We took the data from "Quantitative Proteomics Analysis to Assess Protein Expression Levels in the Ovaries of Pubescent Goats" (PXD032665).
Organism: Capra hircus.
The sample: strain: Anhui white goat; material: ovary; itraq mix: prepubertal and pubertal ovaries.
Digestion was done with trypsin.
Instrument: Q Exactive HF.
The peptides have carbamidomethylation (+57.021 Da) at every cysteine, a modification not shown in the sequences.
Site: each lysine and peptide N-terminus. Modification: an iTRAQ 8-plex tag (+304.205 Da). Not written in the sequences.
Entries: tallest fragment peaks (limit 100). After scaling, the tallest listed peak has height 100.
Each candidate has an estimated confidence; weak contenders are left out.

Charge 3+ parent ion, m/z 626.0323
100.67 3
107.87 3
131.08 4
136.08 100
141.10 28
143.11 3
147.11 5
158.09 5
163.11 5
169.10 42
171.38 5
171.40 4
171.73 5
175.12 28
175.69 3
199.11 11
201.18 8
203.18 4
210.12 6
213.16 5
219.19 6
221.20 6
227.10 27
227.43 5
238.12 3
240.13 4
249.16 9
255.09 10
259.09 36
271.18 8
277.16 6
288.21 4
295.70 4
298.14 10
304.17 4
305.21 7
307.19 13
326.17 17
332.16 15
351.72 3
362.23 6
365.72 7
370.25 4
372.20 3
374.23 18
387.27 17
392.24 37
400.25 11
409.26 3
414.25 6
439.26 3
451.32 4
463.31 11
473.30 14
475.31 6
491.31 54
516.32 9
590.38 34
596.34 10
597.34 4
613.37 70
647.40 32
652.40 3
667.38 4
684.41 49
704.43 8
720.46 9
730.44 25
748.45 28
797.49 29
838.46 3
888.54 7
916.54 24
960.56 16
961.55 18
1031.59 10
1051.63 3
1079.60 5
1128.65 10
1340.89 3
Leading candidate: SVVGTPAYLAPEVLR (confidence 0.99)
PTMs: only the fixed ones | Monoisotopic mass: 1875.0773 Da | Precursor error: -1.2 ppm | Backbone bonds with an ion: 14 of 14 | Precursor neutral mass: 1875.075 Da | Order not shown by the fragments: none
Peak annotations: imm(Y) (136.08) | internal PA-CO (141.10) | y1-NH3 (158.09) | internal PA (169.10) | y1 (175.12) | internal TP (199.11) | internal VL (213.16) | internal PE (227.10) | internal YL-CO (249.16) | y2-NH3 (271.18) | internal YL (277.16) | y2 (288.21) | internal APE (298.14) | intact tag (305.21) | y5²⁺ (307.19) | internal PEV (326.17) | internal PAY (332.16) | y3-NH3 (370.25) | y3 (387.27) | b1 (392.24) | internal PEVL (439.26) | a2 (463.31) | b2-H2O (473.30) | b2 (491.31) | y4 (516.32) | b3 (590.38) | y5-NH3 (596.34) | y5 (613.37) | b4 (647.40) | y6-NH3 (667.38) | y6 (684.41) | a5 (720.46) | b5-H2O (730.44) | b5 (748.45) | y7 (797.49) | b7 (916.54) | y8 (960.56) | y8 M+1 (961.55) | y9 (1031.59) | b8 (1079.60) | y10 (1128.65)